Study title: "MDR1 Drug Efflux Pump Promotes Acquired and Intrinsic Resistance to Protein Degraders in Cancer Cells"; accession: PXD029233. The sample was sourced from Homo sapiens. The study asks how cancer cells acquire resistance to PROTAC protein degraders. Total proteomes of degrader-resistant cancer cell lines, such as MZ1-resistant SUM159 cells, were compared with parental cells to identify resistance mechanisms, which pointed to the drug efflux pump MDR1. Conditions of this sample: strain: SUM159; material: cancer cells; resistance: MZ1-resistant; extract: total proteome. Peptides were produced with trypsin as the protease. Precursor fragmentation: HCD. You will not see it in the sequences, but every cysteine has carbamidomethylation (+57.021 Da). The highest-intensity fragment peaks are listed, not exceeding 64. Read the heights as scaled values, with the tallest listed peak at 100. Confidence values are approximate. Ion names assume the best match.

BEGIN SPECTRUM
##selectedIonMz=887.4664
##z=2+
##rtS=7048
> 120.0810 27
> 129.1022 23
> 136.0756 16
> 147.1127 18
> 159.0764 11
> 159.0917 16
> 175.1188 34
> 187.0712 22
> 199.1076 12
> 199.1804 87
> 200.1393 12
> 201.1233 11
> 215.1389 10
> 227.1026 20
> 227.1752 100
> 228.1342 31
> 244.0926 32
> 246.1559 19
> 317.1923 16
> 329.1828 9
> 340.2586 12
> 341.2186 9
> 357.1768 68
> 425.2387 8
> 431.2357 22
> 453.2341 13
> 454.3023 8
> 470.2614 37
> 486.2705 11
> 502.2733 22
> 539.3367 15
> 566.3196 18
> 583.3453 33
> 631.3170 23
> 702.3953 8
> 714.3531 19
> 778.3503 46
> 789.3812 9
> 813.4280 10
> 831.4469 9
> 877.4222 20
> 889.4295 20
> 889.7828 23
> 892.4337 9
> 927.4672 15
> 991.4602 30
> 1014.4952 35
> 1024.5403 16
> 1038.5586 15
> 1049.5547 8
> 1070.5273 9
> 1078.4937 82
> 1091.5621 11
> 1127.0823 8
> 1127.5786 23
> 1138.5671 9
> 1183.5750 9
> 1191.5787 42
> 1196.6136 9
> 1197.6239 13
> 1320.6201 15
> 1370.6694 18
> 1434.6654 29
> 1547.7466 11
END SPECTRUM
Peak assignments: 175.1188 [y1], 246.1559 [y2], 317.1923 [y3], 431.2357 [y4], 502.2733 [y5], 631.3170 [y6], 778.3503 [y7], 877.4222 [y8], 991.4602 [y9], 1078.4937 [y10], 1191.5787 [y11], 1320.6201 [y12], 1434.6654 [y13], 1547.7466 [y14], 227.1752 [b2], 340.2586 [b3], 454.3023 [b4], 583.3453 [b5], 714.3531 [y7-CH4SO], 927.4672 [y9-CH4SO], 1014.4952 [y10-CH4SO], 1127.5786 [y11-CH4SO], 1370.6694 [y13-CH4SO], 566.3196 [b5-NH3], 199.1804 [a2], 200.1393 [int(IN-CO)], 201.1233 [int(LS)], 228.1342 [int(IN)], 244.0926 [int(NE)], 341.2186 [int(IIN)], 357.1768 [int(INE)], 470.2614 [int(IINE)]
Candidates:
- LIINELSNVM(ox)EANAAR: 0.99
Modifications: oxidation on M10 | Formula: C74H128N22O26S | Calculated monoisotopic mass: 1772.9091 Da | Mass error: +5.2 ppm | Matched intensity: 70% | Backbone bonds with an ion: 14 of 15 | Taxon: Homo sapiens | Observed mass: 1772.918 Da | Residues the ladder does not order: none